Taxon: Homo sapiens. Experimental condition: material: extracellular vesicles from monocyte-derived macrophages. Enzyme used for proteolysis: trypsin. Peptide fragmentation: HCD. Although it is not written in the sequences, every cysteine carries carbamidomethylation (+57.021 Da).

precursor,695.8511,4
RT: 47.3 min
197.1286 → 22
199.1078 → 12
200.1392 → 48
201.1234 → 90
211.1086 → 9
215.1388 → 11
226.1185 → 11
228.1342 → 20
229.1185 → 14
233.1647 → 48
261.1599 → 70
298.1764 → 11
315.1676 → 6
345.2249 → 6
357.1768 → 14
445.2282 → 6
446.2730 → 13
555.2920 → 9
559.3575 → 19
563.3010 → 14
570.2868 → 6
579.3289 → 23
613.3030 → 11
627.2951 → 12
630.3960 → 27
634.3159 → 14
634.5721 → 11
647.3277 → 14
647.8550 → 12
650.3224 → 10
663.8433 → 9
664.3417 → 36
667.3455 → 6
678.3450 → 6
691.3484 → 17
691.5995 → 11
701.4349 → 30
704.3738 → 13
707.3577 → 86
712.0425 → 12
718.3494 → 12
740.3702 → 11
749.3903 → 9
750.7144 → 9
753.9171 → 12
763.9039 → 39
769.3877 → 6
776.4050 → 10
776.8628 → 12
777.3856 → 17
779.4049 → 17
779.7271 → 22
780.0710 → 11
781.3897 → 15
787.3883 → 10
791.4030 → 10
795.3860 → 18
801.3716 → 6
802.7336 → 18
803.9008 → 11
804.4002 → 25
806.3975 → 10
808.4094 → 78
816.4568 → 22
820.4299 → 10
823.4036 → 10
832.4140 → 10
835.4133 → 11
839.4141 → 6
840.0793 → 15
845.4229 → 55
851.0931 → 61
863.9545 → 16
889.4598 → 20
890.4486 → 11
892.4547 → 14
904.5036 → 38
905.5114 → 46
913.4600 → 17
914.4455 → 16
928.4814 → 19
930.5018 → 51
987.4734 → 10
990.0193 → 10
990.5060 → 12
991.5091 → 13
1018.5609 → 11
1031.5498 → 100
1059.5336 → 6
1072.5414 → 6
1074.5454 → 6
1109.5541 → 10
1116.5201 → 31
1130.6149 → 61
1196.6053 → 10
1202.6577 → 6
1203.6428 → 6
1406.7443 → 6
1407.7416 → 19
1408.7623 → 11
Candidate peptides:
1) DLQSSDRLSNHISSLFREDQIYR at M+1 (prob. 0.90)
Monoisotopic mass: 2778.3685 Da
Intensity explained: 31%
Cleavages seen: 11 of 22
Protein: Glucose-6-phosphate 1-dehydrogenase (G6PD, P11413)
Protein's organism: Homo sapiens
Residues whose order the peaks leave open: D1-L2, S5-D6, R7-S9, S14-R17, E18-D19, Q20-R23
Peak labels: 201.12 [a2] | 211.11 [b2-H2O] | 229.12 [b2] | 315.17 [int LSN] | 357.18 [b3] | 555.29 [y13+++] | 579.33 [y4] | 627.30 [b11++] | 663.84 [y10++] | 664.34 [y10++ iso1] | 691.35 [precursor-NH3++++] | 691.60 [precursor-NH3++++ iso1] | 707.36 [y11++] | 712.04 [y17+++] | 718.35 [b13-H2O++] | 763.90 [y12++] | 779.40 [y19+++] | 808.41 [y20+++] | 823.40 [y6] | 851.09 [y21+++] | 889.46 [y14++] | 1109.55 [y8-NH3] | 1116.52 [b10]